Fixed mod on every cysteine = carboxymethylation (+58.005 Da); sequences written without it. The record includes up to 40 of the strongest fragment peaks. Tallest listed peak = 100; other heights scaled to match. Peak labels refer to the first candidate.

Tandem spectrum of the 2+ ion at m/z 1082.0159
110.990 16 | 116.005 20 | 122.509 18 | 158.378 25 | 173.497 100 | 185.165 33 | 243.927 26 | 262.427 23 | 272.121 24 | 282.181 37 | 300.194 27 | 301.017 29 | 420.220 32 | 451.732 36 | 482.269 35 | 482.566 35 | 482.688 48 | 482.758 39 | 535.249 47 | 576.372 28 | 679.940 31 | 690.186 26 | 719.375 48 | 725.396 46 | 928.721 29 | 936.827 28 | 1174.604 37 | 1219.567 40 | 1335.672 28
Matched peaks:
420.220	y4
535.249	y5
719.375	y7
1219.567	y12
300.194	b3
282.181	b3-18
185.165	a2
Peptide matches:
* VISLQECLDEANAALDSASR (90%)
Monoisotopic mass: 2162.0161 Da | Mass error: +0.5 ppm | Matched intensity: 27% | Source protein: Thyroid receptor-interacting protein 11 (TRIP11, Q15643) | Organism: Homo sapiens | Neutral mass: 2162.017 Da | Order not fixed by the main ion series: V1-S3, L4-L8, D9-A13, A14-L15, S17-R20

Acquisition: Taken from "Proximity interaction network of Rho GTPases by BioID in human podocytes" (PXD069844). Sample: Homo sapiens. BioID proximity labelling in immortalized human podocytes with BirA-tagged RhoA, Rac1 and Cdc42 baits. Baits cover wild-type, nucleotide-free and constitutively active forms to map interactors of each nucleotide state. Recorded for this sample: material: immortalized podocytes, streptavidin pulldown; treatment: BioID bait Cdc42; genotype: wild type. Protease: trypsin. Acquired on Orbitrap Fusion.